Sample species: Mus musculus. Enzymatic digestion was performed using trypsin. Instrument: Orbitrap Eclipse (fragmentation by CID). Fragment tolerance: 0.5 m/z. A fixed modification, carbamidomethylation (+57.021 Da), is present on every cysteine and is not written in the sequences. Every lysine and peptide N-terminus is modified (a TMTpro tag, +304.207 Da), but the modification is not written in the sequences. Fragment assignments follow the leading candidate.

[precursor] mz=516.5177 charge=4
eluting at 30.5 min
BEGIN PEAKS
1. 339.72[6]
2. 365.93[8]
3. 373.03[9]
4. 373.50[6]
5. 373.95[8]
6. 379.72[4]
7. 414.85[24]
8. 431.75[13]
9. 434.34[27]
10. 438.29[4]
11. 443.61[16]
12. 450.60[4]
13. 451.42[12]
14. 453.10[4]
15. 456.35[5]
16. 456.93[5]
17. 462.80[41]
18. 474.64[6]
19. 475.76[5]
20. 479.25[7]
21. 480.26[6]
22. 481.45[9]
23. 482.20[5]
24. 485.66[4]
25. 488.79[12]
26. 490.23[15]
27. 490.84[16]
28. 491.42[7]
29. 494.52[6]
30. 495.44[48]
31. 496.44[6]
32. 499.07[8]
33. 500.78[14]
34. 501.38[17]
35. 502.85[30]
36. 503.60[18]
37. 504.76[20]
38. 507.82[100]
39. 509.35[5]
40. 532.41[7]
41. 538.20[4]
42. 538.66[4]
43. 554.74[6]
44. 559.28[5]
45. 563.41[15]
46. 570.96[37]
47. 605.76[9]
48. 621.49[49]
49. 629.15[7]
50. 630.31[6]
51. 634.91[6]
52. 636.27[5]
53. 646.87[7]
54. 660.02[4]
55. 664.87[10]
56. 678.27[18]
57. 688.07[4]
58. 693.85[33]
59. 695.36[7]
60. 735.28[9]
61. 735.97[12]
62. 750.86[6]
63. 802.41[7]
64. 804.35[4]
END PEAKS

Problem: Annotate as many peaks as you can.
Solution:
y1: 451.42
y6 2+: 490.84
y7 2+: 570.96
y8 2+: 621.49
y8 3+: 414.85
y9 2+: 664.87
y10 2+: 693.85
y11 3+: 501.38
b2: 563.41
b3: 678.27
b4: 735.28
b10 2+: 735.97

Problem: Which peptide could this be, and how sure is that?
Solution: EEDGSTCLHHAAK (99%)

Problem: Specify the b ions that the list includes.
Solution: b2, b3, b4 and b10.

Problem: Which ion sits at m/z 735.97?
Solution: The identity of the m/z 735.97 peak is b10 2+: the first 10 residues (EEDGSTCLHH), charge 2+.